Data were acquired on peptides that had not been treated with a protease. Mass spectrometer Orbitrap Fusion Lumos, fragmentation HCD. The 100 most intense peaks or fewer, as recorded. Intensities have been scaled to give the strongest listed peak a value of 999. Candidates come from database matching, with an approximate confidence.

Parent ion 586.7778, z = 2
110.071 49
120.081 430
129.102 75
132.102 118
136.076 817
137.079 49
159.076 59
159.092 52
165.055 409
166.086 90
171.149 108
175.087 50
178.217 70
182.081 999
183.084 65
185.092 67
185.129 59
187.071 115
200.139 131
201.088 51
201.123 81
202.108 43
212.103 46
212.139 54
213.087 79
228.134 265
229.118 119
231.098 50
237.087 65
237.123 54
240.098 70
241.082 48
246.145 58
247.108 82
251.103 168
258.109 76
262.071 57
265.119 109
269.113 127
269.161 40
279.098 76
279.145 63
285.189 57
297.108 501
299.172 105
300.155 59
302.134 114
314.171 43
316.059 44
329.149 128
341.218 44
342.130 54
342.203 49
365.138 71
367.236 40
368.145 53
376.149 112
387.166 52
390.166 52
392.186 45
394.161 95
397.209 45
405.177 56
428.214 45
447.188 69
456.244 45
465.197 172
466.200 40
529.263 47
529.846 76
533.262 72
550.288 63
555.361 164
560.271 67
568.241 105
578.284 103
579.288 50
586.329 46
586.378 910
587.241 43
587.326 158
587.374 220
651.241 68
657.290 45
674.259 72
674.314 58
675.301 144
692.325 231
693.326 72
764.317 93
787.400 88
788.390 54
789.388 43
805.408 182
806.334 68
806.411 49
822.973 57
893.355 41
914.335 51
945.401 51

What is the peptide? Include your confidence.
YTEALNIADY
Probability correct: 0.99

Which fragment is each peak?
imm Y (136.076); imm Y isotope (137.079); y1+ (182.081); y1+ isotope (183.084); a2+ (237.123); b2-H2O+ (247.108); b2+ (265.119); y2-H2O+ (279.098); y2+ (297.108); int ALN (299.172); int IAD (300.155); int TEA (302.134); int EAL (314.171); int LNI (341.218); y3+ (368.145); b3-H2O+ (376.149); b3+ (394.161); int EALN (428.214); b4-H2O+ (447.188); b4+ (465.197); b4+ isotope (466.200); a5+ (550.288); b5-H2O+ (560.271); b5+ (578.284); b5+ isotope (579.288); b6-H2O+ (674.314); b6-NH3+ (675.301); b6+ (692.325); b6+ isotope (693.326); b7-H2O+ (787.400); b7-NH3+ (788.390); b7-NH3+ isotope (789.388); b7+ (805.408); b7+ isotope (806.411)